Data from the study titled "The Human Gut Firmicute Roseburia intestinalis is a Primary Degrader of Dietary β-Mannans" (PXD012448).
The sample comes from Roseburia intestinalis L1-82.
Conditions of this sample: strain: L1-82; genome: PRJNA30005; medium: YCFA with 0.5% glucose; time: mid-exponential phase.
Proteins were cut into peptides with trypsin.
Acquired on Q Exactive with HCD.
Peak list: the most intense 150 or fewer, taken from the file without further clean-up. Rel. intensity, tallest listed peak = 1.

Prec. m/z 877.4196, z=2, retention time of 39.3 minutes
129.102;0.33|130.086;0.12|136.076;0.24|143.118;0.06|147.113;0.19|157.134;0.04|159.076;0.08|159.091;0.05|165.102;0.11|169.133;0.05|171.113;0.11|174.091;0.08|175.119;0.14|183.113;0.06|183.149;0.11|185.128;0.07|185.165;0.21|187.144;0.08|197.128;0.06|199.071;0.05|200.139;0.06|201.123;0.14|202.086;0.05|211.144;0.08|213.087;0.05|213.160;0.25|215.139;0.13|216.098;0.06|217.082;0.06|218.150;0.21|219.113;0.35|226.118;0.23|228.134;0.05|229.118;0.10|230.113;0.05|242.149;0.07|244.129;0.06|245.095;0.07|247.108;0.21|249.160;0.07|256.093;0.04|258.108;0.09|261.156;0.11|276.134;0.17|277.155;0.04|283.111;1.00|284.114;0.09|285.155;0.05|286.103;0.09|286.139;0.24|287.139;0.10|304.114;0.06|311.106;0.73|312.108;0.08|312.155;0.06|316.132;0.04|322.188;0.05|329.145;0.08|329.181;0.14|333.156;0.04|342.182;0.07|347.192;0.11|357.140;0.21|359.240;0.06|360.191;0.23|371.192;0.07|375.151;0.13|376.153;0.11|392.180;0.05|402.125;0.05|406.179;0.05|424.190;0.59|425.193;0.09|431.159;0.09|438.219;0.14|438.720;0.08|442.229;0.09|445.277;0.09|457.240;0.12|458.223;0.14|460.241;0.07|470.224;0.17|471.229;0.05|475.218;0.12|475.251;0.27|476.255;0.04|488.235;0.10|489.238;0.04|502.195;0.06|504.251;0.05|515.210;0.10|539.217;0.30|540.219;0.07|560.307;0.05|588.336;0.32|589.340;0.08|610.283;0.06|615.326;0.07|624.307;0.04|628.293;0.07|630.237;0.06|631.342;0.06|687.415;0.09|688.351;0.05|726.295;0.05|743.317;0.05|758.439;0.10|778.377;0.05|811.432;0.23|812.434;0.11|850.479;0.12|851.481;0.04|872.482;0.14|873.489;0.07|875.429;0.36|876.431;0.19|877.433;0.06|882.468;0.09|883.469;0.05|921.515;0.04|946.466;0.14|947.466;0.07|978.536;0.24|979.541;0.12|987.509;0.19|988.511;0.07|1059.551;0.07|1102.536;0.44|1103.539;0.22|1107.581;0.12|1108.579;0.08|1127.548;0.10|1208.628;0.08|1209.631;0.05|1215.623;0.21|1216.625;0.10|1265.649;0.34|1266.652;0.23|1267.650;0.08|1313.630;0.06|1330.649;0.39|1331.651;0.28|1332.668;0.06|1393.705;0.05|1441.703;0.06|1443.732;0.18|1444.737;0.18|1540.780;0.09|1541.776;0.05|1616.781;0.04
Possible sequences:
1. M(+15.99)YLDIDDNGIIQEAK	0.99
Modifications: oxidation on M1 | Molecular formula: C75H120N18O28S | Precursor error: +0.4 ppm | Explained intensity: 51% | Species: Roseburia intestinalis | Neutral mass: 1752.825 Da
Interpreted peaks:
y1-H2O	129.102
y1-NH3	130.086
imm(Y)	136.076
internal-GI-CO	143.118
y1	147.113
internal-GI	171.113
y2-H2O	200.139
y2-NH3	201.123
y2	218.150
internal-LD	229.118
internal-QE-CO	230.113
internal-IQ	242.149
b2-CH4SO	247.108
internal-YL-CO	249.160
internal-QE	258.108
internal-YL	277.155
a2	283.111
a2 isotope	284.114
internal-NGI	285.155
b2	311.106
b2 isotope	312.108
internal-QEA	329.145
y3-H2O	329.181
y3	347.192
b3-CH4SO	360.191
internal-IQE	371.192
internal-YLD	392.180
internal-DDNG	402.125
b3-H2O	406.179
b3	424.190
b3 isotope	425.193
internal-IQEA	442.229
y4-H2O	457.240
y4-NH3	458.223
b4-CH4SO	475.218
y4	475.251
y4 isotope	476.255
b4	539.217
b4 isotope	540.219
y5	588.336
y5 isotope	589.340
y7	758.439
y8	872.482
y8 isotope	873.489
y9	987.509
y9 isotope	988.511
y10	1102.536
y10 isotope	1103.539
y11	1215.623
y11 isotope	1216.625
y12-NH3	1313.630
y12	1330.649
y12 isotope	1331.651
y13	1443.732
y13 isotope	1444.737